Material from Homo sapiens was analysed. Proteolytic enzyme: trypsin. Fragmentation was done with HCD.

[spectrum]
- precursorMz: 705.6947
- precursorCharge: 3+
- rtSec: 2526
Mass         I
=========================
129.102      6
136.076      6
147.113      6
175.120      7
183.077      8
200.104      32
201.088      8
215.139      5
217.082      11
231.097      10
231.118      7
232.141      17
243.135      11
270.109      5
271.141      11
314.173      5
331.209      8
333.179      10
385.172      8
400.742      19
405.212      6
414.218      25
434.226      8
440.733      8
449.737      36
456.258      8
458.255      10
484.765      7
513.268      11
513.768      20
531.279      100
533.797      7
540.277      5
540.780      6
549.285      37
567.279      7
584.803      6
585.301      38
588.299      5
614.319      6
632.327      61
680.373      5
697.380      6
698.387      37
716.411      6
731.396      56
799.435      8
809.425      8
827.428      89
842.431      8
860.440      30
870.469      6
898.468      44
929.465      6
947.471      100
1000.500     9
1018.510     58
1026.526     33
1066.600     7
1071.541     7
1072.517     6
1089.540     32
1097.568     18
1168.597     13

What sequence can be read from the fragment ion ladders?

Precursor m/z = 705.6947, charge = 3+, neutral mass = 2114.062 Da.

Reading from the C-terminal end, the y series starts at water plus a proton (19.018):
y1 147.113: +128.095 = K
y 333.179: +186.066 = a gap consistent with W, or A + D, or E + G
y 434.226: +101.047 = T
y 531.279: +97.053 = P
y 632.327: +101.048 = T
y 731.396: +99.069 = V
y 860.440: +129.044 = E
y 947.471: +87.031 = S
y 1018.510: +71.039 = A
y 1089.540: +71.030 = A
Last y ion to whole peptide (MH+): 1025.53 = a stretch of undetermined residues

Beginning at a proton (1.007), read the b ions from the N-terminus:
b 456.258: +455.251 = a stretch of undetermined residues
b 585.301: +129.043 = E
b 698.387: +113.086 = L/I
b 827.428: +129.041 = E
b 898.468: +71.040 = A
b 1026.526: +128.058 = Q
b 1097.568: +71.042 = A
b 1168.597: +71.029 = A

Sequence with mass gaps: [455.251 Da]ELEAQAASEVTPT[186.066 Da]K. Any L could be I.

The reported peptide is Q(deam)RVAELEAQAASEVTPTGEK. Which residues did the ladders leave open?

Gap 455.251 -> Q(deam)RVA (455.249)
Gap 186.066 -> GE (186.064)
Whole peptide: calculated 2114.049 Da, measured 2114.062.

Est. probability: 99%
Fragment matches:
| m/z | ion |
|---|---|
| 129.102 | y1-H2O |
| 147.113 | y1 |
| 183.077 | internal AE-H2O |
| 200.104 | internal AQ |
| 201.088 | internal AE |
| 215.139 | internal EL-CO |
| 217.082 | internal SE |
| 243.135 | internal EL |
| 271.141 | internal AQA |
| 314.173 | internal AEL |
| 333.179 | y3 |
| 385.172 | internal PTGE |
| 405.212 | b7-H2O++ |
| 414.218 | b7++ |
| 434.226 | y4 |
| 440.733 | b8-H2O++ |
| 449.737 | b8++ |
| 456.258 | b4 |
| 513.268 | y5-H2O |
| 513.768 | b9++ |
| 531.279 | y5 |
| 540.277 | b10-H2O++ |
| 540.780 | b10-H2O++ M+1 |
| 549.285 | b10++ |
| 584.803 | b11++ |
| 585.301 | b5 |
| 614.319 | y6-H2O |
| 632.327 | y6 |
| 680.373 | b6-H2O |
| 698.387 | b6 |
| 731.396 | y7 |
| 799.435 | a7 |
| 809.425 | b7-H2O |
| 827.428 | b7 |
| 842.431 | y8-H2O |
| 860.440 | y8 |
| 870.469 | a8 |
| 898.468 | b8 |
| 929.465 | y9-H2O |
| 947.471 | y9 |
| 1000.500 | y10-H2O |
| 1018.510 | y10 |
| 1026.526 | b9 |
| 1071.541 | y11-H2O |
| 1072.517 | y11-NH3 |
| 1089.540 | y11 |
| 1097.568 | b10 |
| 1168.597 | b11 |